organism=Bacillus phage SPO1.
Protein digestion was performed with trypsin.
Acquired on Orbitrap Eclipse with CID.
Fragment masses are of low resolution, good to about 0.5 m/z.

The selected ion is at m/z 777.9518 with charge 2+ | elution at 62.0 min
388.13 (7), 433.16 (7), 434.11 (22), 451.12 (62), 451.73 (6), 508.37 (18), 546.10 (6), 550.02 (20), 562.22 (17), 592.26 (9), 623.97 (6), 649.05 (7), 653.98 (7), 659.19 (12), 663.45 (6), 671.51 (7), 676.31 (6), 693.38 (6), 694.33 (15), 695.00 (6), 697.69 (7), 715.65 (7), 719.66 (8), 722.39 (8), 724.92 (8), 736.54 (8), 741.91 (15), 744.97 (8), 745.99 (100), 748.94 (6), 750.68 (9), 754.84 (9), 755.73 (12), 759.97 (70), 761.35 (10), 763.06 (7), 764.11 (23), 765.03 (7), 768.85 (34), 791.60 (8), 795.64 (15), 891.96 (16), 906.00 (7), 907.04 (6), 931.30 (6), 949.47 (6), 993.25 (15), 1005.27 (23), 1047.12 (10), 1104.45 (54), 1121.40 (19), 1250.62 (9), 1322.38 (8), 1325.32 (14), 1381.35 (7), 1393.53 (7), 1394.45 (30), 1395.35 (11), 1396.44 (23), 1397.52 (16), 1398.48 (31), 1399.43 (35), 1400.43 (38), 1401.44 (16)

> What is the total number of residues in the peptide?
8 amino acid residues.

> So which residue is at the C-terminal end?
It is lysine (K).

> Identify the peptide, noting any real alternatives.
1. [+304.2071]-EQSDQLVK[+304.2071] [99%]

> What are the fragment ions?
m/z 451.12: y1
m/z 550.02: y2
m/z 663.45: y3
m/z 993.25: y6
m/z 1121.40: y7
m/z 434.11: b1
m/z 562.22: b2
m/z 649.05: b3
m/z 764.11: b4
m/z 891.96: b5
m/z 1005.27: b6
m/z 1104.45: b7
m/z 433.16: y1-H2O
m/z 745.99: b4-H2O
m/z 768.85: precursor-H2O^2
m/z 765.03: b4 13C

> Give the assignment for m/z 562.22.
That peak, m/z 562.22, is b2: the first 2 residues (EQ), charge 1+.

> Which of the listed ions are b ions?
b1, b2, b3, b4, b5, b6 and b7.